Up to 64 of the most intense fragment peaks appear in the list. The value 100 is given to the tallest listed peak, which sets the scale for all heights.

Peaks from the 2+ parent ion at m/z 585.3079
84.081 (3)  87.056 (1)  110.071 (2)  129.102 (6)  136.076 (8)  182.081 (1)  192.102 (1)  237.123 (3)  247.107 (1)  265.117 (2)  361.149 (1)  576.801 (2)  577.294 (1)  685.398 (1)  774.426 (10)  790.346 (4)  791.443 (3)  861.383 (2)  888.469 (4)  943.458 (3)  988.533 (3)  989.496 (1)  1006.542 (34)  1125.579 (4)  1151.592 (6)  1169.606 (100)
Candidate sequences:
* YTNPTVRRY, 0.99
Mods: none
Elemental formula: C52H80N16O15
Share of listed intensity explained: 82%
Backbone bonds with an ion: 4 of 8
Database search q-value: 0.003
Measured neutral mass: 1168.601 Da
Residues whose order the peaks leave open: P4-R8
Peak identities:
- 87.056: imm. N
- 136.076: imm. Y
- 182.081: y1
- 237.123: a2
- 247.107: b2-H2O
- 265.117: b2
- 361.149: b3-H2O
- 774.426: y6-NH3
- 791.443: y6
- 888.469: y7-NH3
- 988.533: b8
- 1006.542: y8
- 1169.606: prec

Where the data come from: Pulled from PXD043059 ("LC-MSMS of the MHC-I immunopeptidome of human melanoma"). The sample was prepared from Homo sapiens. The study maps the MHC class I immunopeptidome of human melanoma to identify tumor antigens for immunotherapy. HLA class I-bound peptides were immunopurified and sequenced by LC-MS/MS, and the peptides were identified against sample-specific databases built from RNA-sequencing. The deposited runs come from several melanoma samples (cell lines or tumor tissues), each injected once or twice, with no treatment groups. The sample: extract: MHC class I immunoprecipitated peptides. Which protease was used? None; the peptides were measured undigested. Mass spectrometer used: orbitrap.